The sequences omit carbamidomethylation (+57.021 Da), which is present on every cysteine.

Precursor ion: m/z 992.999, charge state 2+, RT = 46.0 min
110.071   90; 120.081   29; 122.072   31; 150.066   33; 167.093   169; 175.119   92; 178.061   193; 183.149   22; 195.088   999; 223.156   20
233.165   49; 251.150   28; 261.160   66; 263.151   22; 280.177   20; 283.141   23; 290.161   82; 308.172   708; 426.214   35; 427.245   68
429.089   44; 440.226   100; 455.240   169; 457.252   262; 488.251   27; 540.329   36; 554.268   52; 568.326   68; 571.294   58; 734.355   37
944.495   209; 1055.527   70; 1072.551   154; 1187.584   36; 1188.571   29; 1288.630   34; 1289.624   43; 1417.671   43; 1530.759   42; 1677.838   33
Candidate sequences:
#1 GHLFLQ(+0.98)TDQPIYNPGQR (confidence 0.99)
Modifications: deamidation on Q6; Calculated mass: 1983.9803 Da; Matched intensity: 91%; Bond coverage: 12 of 16; Residues whose order the peaks leave open: G1-H2, P10-I11, P14-Q16
Assigned peaks:
- Imm-H, 110.071
- Imm-F, 120.081
- a2, 167.093
- y1, 175.119
- b2, 195.088
- HL-CO internal, 223.156
- LF-CO internal, 233.165
- HL internal, 251.150
- LF internal, 261.160
- a3, 280.177
- PGQ internal, 283.141
- b3-H2O, 290.161
- b3, 308.172
- a4, 427.245
- y4-NH3, 440.226
- b4, 455.240
- y4, 457.252
- PIYN internal, 488.251
- a5, 540.329
- y5-NH3, 554.268
- b5, 568.326
- y5, 571.294
- y6, 734.355
- y8, 944.495
- y9-NH3, 1055.527
- y9, 1072.551
- y10, 1187.584
- y11, 1288.630
- y11 13C, 1289.624
- y12, 1417.671
- y13, 1530.759
- y14, 1677.838

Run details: Organism of origin: Homo sapiens. Sample details: clinical group: histologically normal; time: adult; material: monocytes; extract: SDS-PAGE gel protein fractionation; method: gel fractionation, LTQ Orbitrap Velos; fraction: 24. Proteolysis: trypsin. Fragmented using HCD.